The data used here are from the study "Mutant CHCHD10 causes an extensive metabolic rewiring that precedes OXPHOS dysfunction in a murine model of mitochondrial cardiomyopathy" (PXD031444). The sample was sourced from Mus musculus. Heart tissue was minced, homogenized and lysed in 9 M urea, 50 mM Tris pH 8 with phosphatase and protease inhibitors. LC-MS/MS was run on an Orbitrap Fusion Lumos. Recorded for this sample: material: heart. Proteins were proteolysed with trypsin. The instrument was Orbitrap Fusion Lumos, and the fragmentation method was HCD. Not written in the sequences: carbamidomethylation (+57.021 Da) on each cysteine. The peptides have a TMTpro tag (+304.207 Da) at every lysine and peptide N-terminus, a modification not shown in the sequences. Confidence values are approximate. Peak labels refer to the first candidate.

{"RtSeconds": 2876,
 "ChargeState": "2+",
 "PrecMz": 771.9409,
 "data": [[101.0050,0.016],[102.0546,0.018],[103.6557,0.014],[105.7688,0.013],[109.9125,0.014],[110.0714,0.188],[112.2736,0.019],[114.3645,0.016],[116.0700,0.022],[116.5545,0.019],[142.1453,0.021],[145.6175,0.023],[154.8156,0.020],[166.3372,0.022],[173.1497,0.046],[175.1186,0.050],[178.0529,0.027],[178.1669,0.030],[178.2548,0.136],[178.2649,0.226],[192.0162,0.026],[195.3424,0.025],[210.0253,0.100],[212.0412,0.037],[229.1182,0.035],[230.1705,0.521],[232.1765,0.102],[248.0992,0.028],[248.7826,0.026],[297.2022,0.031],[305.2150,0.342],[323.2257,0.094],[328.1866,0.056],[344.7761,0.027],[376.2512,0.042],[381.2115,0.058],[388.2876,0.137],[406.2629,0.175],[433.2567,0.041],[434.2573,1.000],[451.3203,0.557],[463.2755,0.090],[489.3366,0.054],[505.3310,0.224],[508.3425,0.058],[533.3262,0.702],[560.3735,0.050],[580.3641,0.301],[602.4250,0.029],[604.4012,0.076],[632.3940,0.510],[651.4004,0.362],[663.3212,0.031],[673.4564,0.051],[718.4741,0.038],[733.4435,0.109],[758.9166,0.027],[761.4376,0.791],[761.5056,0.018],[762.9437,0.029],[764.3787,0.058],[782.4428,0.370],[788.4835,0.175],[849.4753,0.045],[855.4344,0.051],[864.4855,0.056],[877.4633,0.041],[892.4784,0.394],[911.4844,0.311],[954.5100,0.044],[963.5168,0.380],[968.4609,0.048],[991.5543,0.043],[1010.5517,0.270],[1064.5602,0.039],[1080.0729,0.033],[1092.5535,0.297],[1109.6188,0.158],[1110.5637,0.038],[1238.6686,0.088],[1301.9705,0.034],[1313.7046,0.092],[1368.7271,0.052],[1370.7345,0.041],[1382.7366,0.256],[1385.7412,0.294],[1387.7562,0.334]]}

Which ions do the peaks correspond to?
451.32 is y1; 580.36 is y2; 651.40 is y3; 782.44 is y4; 911.48 is y5; 1010.55 is y6; 1109.62 is y7; 434.26 is b1; 533.33 is b2; 632.39 is b3; 761.44 is b4; 892.48 is b5; 963.52 is b6; 1092.55 is b7; 406.26 is a1; 505.33 is a2; 604.40 is a3; 733.44 is a4; 864.49 is a5; 1064.56 is a7; 229.12 is internal VE; 328.19 is internal VVE; 102.05 is imm(E); 305.22 is intact tag

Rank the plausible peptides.
EVVEMAEK
Est. probability: 0.99

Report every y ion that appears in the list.
y1, y2, y3, y4, y5, y6 and y7.

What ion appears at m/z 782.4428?
What appears at m/z 782.4428 is y4, namely the last 4 residues (MAEK), charge 1+.